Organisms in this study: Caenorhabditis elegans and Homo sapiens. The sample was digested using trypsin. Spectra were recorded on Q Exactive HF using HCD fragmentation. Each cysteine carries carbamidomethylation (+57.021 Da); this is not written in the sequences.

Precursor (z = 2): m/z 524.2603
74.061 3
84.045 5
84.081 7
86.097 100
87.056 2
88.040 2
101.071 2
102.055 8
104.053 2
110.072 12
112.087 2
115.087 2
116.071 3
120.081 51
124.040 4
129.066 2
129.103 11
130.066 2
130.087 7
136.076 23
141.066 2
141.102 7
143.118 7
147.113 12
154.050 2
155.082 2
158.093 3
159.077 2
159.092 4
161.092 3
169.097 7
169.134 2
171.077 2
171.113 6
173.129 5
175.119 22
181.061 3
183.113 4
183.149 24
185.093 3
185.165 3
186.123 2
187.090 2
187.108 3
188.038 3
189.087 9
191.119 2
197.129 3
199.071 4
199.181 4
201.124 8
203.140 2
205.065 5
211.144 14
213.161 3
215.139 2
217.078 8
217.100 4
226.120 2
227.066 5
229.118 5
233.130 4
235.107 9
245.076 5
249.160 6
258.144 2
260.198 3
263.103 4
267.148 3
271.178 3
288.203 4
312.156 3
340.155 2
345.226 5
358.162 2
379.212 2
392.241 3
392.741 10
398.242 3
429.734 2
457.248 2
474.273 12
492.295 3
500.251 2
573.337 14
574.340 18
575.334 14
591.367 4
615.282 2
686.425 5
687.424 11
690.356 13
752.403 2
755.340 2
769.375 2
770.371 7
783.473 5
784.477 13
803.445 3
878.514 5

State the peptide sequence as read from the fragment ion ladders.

Precursor neutral mass is 1046.506 Da (m/z 524.2603, charge state 2+).

Here is the y series, read from the C-terminus and starting from water plus a proton (19.018):
y1 175.119: +156.101 = R
y2 288.203: +113.084 = L/I
y3 474.273: +186.070 = W
y4 575.334: +101.061 = T
y5 690.356: +115.022 = D
y6 803.445: +113.089 = L/I
Beyond the last y ion, up to the whole peptide (MH+): 244.07 = a mass that would fit D + E, or M(+15.99) + P

b series, read from the N-terminus, beginning at a proton (1.007):
b2 245.076: +244.069 = a mass that would fit D + E, or M(+15.99) + P
b3 358.162: +113.086 = L/I

Partial sequence: <244.069>LDTWLR. Mass does not tell L from I, so L stands for either.

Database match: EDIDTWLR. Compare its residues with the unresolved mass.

Gap 244.069 -> ED (244.070)
The peptide's calculated mass is 1046.503 Da.

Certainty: 0.99
Fragment annotation:
74.061 → Imm-T
84.045 → Imm-E-H2O
86.097 → Imm-L/I
88.040 → Imm-D
102.055 → a(1)
112.087 → Imm-R-NH3
158.093 → y(1)-NH3
159.092 → Imm-W
175.119 → y(1)
217.078 → a(2)
227.066 → b(2)-H2O
245.076 → b(2)
271.178 → y(2)-NH3
288.203 → y(2)
340.155 → b(3)-H2O
358.162 → b(3)
457.248 → y(3)-NH3
474.273 → y(3)
575.334 → y(4)
690.356 → y(5)
803.445 → y(6)